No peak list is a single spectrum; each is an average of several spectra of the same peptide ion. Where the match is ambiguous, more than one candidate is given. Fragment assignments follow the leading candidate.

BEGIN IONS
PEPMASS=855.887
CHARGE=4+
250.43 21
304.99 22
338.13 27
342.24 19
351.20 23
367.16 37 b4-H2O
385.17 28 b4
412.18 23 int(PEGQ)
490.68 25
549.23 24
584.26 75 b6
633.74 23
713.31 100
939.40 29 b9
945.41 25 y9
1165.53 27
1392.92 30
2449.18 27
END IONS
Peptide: TPEGQAPEEIIMDQHEEIEAVEPEASAEQVD (0.60)

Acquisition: Organism of origin: Escherichia coli. Fragmentation mode: HCD.